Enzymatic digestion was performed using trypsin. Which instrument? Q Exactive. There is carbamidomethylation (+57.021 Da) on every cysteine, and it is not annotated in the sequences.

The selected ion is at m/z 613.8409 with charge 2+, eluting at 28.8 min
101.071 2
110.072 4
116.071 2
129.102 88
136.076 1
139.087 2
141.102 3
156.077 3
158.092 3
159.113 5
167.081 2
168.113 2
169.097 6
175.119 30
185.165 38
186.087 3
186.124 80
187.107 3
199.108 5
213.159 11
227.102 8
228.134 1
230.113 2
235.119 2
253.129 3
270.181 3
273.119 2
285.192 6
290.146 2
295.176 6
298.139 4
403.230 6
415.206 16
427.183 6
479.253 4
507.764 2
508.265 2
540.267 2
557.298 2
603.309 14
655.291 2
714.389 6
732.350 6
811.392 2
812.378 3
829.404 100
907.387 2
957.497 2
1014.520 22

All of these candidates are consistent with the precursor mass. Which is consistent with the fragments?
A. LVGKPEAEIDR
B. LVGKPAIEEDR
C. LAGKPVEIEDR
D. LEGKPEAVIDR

A fits best.

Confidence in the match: firm
Peak labels: y1-NH3 at 158.092, y1 at 175.119, a2 at 185.165, GK internal at 186.124, PE-CO internal at 199.108, b2 at 213.159, PE internal at 227.102, b3 at 270.181, y2-NH3 at 273.119, VGK internal at 285.192, y2 at 290.146, PEA internal at 298.139, y3 at 403.230, y7 2+ at 415.206, PEAE internal at 427.183, y8 2+ at 479.253, y9 2+ at 507.764, y9 2+ iso1 at 508.265, PEAEI internal at 540.267, y10 2+ at 557.298, y5 at 603.309, PEAEID internal at 655.291, y6 at 732.350, y7-H2O at 811.392, y7-NH3 at 812.378, y7 at 829.404, y8 at 957.497, y9 at 1014.520